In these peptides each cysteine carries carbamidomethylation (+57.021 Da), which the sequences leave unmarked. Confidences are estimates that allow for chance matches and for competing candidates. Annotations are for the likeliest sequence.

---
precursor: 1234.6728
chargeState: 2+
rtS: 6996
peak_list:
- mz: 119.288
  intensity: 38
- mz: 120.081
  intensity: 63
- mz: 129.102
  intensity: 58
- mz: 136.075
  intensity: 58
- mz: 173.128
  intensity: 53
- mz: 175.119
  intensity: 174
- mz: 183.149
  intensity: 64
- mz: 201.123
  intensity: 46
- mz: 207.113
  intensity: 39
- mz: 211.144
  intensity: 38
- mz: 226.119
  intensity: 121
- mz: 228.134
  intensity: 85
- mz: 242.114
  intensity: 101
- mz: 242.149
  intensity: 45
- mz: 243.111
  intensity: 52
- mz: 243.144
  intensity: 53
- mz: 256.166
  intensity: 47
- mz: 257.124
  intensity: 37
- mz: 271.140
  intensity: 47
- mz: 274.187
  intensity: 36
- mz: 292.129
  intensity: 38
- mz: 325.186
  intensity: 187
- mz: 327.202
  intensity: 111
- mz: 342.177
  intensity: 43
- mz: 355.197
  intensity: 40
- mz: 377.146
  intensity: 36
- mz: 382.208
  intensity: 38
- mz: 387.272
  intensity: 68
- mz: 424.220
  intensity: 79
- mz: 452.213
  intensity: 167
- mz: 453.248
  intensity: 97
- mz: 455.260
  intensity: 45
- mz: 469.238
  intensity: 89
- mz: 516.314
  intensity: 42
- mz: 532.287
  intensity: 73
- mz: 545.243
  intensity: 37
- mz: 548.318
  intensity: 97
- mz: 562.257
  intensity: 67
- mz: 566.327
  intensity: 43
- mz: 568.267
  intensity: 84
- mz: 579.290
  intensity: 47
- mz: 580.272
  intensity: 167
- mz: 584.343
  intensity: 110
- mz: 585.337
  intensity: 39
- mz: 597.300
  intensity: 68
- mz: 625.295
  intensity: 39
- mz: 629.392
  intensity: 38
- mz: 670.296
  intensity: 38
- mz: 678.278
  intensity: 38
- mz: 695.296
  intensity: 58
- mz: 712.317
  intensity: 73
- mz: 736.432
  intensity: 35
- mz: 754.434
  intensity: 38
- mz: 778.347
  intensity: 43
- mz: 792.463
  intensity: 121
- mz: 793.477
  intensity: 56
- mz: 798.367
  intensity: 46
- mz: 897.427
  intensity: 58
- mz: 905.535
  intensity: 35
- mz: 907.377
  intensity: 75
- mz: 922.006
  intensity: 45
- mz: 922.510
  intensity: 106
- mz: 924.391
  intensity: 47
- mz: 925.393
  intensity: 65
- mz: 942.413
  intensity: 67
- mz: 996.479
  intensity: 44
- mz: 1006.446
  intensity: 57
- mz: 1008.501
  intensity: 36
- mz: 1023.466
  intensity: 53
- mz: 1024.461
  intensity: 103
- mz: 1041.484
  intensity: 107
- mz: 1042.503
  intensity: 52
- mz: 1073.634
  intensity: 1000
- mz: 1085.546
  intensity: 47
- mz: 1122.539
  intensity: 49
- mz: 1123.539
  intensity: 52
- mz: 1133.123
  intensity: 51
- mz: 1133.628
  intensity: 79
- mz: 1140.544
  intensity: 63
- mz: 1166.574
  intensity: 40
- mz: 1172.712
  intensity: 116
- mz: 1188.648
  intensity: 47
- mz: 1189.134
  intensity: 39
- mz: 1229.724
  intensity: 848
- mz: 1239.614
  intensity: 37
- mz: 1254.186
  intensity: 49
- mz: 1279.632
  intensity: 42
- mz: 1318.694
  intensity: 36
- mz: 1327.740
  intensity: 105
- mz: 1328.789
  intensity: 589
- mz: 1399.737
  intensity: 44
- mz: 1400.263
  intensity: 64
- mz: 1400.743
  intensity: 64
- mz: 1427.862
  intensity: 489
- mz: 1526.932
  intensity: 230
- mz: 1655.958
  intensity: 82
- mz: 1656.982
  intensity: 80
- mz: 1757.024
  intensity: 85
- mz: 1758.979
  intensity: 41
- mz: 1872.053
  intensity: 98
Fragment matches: 175.119 y1 | 274.187 y2 | 387.272 y3 | 516.314 y4 | 629.392 y5 | 792.463 y6 | 905.535 y7 | 1073.634 y9 | 1172.712 y10 | 1229.724 y11 | 1328.789 y12 | 1427.862 y13 | 1526.932 y14 | 1655.958 y15 | 1757.024 y16 | 1872.053 y17 | 242.114 b3 | 355.197 b4 | 469.238 b5 | 597.300 b6 | 712.317 b7 | 942.413 b9 | 1041.484 b10 | 1140.544 b11 | 1239.614 b12 | 452.213 b5-NH3 | 579.290 b6-H2O | 580.272 b6-NH3 | 695.296 b7-NH3 | 924.391 b9-H2O | 925.393 b9-NH3 | 1023.466 b10-H2O | 1024.461 b10-NH3 | 1122.539 b11-H2O | 1123.539 b11-NH3 | 1279.632 b13-NH3 | 327.202 a4 | 183.149 PL-CO internal | 211.144 PL internal | 228.134 LN internal | 256.166 VVG internal | 325.186 PLN internal | 382.208 GPLN internal | 453.248 PLNQ internal | 136.075 imm Y
Candidate sequences:
#1 SGPLNQDTEVVVGVPAIYLELVR, probability 99%
Elemental formula: C111H182N28O35
Precursor mass error: -0.5 ppm
Explained intensity: 67%
Cleavages seen: 19 of 22
Protein match: Triosephosphate isomerase (tpi, Q8MPF2)
Location: 29-51
Observed mass: 2467.331 Da
Residues the ladder does not order: S1-P3, P15-A16

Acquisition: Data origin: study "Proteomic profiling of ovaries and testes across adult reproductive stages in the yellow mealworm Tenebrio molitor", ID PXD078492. The sample was prepared from Tenebrio molitor. Experimental condition: material: ovary; time: 1 days post-eclosion. Proteins were subjected to digestion with trypsin. The instrument was Q Exactive HF, and the fragmentation method was HCD.